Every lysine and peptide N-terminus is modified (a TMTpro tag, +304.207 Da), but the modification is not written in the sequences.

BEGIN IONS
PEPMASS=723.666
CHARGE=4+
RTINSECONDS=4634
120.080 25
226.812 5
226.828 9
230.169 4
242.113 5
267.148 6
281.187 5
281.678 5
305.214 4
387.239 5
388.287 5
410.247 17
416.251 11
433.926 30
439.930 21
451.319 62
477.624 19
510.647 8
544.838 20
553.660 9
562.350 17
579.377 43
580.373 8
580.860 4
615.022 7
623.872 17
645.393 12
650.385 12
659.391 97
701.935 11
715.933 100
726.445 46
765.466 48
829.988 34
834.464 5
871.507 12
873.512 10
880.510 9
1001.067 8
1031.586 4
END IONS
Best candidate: HKVDASAIVETTGTFFQK 99%
Modified residues: only the fixed ones | Theoretical neutral mass: 2890.6374 Da | Intensity explained: 83% | Source protein: Transketolase-like pyrimidine-binding domain-containing protein (Bd3475, Q6MHR5) | Taxon: Bdellovibrio bacteriovorus | Neutral mass: 2890.635 Da | Order not shown by the fragments: H1-D4, G13-T14
Ions assigned: y1 (451.319); y2 (579.377); y3 (726.445); y4 (873.512); y6 (1031.586); b4++ (544.838); b5+++ (387.239); b6++ (623.872); b6+++ (416.251); b7++ (659.391); b7+++ (439.930); b8++ (715.933); b8+++ (477.624); b9++ (765.466); b9+++ (510.647); b10++ (829.988); b10+++ (553.660); b11++ (880.510); y2-NH3 (562.350); y2-NH3++ (281.678); b7-H2O++ (650.385); b11-H2O++ (871.507); b14-H2O++ (1001.067); imm(F) (120.080); tag ion (305.214)

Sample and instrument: Sample species: Bdellovibrio bacteriovorus HD100. The proteins were cleaved with trypsin. Data were collected on Orbitrap Fusion Lumos.